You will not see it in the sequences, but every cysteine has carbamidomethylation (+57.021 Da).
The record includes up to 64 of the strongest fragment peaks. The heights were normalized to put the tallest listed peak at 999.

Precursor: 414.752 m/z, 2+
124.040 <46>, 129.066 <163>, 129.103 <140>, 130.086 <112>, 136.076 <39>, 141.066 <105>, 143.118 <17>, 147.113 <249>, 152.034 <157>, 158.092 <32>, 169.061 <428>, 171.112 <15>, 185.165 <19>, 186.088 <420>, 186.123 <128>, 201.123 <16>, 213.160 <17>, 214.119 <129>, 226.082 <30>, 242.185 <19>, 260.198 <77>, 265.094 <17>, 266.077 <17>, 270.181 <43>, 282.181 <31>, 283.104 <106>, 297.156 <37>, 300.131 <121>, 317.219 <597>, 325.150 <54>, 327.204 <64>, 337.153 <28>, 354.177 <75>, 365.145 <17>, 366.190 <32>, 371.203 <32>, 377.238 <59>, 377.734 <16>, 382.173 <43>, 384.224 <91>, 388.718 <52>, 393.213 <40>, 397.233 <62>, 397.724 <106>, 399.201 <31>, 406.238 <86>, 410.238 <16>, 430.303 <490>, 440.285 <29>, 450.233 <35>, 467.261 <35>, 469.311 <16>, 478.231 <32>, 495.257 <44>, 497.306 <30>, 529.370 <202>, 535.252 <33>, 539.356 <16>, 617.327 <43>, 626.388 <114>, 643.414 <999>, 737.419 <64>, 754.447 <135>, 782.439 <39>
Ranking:
1) GQNVIGLK (prob. 0.99)
Calculated mass: 827.4865 Da
Explained intensity: 76%
Measured neutral mass: 827.489 Da
Peak assignments: 643.414: y6, 317.219: y3, 430.303: y4, 169.061: b2-17, 186.088: b2, 147.113: y1, 529.370: y5, 129.103: y1-18, 754.447: y7-17, 214.119: NV internal, 186.123: NV-28 internal, 300.131: b3, 626.388: y6-17, 130.086: y1-17, 283.104: b3-17, 384.224: NVIG internal, 406.238: prec-17^2+, 260.198: y2, 327.204: NVI internal, 495.257: b5-17, 382.173: b4-17, 270.181: VIG internal, 158.092: a2, 371.203: a4, 399.201: b4, 185.165: VI-28 internal, 242.185: y2-18, 143.118: IG-28 internal, 213.160: VI internal, 171.112: IG internal

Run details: The biological material was derived from Homo sapiens. Frag. method: HCD.